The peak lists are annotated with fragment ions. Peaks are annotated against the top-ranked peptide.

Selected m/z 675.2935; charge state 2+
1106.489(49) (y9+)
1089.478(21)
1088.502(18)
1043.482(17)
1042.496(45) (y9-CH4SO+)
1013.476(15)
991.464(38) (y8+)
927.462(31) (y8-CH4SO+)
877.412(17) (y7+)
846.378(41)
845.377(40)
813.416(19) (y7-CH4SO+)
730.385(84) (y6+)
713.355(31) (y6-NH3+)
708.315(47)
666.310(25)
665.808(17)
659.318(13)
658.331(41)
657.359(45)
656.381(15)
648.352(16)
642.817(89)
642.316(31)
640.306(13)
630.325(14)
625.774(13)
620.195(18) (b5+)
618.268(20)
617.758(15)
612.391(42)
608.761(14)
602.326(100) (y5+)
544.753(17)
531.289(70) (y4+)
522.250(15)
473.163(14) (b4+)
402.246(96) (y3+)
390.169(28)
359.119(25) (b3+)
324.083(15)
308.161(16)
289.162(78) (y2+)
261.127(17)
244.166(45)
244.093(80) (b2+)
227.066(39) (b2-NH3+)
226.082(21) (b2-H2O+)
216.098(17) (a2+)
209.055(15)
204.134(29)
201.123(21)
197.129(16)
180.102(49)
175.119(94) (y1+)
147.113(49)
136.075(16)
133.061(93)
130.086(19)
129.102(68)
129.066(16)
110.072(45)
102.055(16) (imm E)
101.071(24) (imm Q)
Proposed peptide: DQDNM[+15.9949]QAELNR - 0.99
Modifications: oxidation on M5
Calculated mass: 1348.5677 Da
Precursor mass error: +3.5 ppm
Backbone bonds with an ion: 9 of 10
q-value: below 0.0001
Precursor neutral mass: 1348.572 Da
Order taken from the database: D1-Q2
Looks chimeric with: LM[+15.9949]ELHGEGSSSGK/2 at m/z 674.31, with y1+ 147.113, y2+ 204.134, b2+ 261.127, b3+ 390.169, y6+ 522.250, y8+ 708.315, y9+ 845.377

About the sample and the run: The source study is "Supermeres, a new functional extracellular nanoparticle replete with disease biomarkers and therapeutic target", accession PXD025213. In terms of species, the sample is from Homo sapiens. Proteins were cut into peptides with trypsin. Recorded with HCD fragmentation (instrument: Q Exactive Plus).